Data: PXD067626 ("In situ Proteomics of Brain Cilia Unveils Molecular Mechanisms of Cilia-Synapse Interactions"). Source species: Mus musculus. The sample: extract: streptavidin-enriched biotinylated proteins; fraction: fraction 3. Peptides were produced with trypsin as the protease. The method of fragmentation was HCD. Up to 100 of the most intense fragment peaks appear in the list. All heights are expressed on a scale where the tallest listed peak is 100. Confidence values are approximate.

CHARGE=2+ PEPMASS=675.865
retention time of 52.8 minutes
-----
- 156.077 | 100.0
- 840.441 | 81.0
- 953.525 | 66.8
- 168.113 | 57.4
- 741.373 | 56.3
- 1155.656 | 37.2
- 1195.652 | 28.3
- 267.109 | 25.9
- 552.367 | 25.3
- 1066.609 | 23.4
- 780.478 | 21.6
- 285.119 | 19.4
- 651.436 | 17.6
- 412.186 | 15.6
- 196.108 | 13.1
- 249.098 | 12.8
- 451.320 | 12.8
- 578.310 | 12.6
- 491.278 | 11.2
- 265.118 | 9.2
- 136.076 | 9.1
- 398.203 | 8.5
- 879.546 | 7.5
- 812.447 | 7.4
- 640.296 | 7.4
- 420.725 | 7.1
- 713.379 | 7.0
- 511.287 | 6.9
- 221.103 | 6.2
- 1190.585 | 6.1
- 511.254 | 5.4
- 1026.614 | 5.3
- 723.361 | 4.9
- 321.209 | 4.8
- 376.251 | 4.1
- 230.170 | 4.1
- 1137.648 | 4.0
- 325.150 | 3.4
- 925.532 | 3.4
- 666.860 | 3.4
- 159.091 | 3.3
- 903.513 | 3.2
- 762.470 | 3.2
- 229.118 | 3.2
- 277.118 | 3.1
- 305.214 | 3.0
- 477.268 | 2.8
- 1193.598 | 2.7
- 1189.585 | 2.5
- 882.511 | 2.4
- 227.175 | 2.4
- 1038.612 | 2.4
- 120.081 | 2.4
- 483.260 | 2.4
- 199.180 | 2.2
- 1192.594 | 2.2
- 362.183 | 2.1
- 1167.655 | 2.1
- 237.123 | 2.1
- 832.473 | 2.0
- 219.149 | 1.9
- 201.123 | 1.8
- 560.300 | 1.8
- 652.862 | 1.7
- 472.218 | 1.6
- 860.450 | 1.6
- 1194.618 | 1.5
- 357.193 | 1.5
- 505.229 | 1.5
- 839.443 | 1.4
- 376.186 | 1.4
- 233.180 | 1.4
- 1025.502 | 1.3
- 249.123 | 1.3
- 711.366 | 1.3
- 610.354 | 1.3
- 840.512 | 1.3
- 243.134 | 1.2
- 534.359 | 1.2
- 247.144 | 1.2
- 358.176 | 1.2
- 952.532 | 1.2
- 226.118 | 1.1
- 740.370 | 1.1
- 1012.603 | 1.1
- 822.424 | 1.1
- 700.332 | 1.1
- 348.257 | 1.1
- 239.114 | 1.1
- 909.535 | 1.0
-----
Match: [TMTpro]-ADSYVLLEH (prob. 99%)
Chemical formula: C55[13C]7H96N12[15N]2O19 | Calculated monoisotopic mass: 1349.7152 Da | Backbone bonds with an ion: 8 of 8 | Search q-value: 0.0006 | Protein match: Anaphase-promoting complex subunit 5 (Anapc5, Q8BTZ4) | Residues: 340-348 | Organism: Mus musculus | Observed mass: 1349.715 Da | Specificity: one end was not made by the enzyme
Fragment annotation:
156.08 y1
285.12 y2
398.20 y3
511.29 y4
610.35 y5
860.45 y7
376.25 b1
491.28 b2
578.31 b3
741.37 b4
840.44 b5
953.53 b6
1066.61 b7
1195.65 b8
267.11 y2-H2O
247.14 y4-H2O(2+)
560.30 b3-H2O
723.36 b4-H2O
822.42 b5-H2O
348.26 a1
713.38 a4
812.45 a5
925.53 a6
1038.61 a7
1167.66 a8
666.86 p-H2O(2+)
199.18 internal-LL-CO
227.18 internal-LL
243.13 internal-LE
136.08 imm(Y)
305.21 tag ion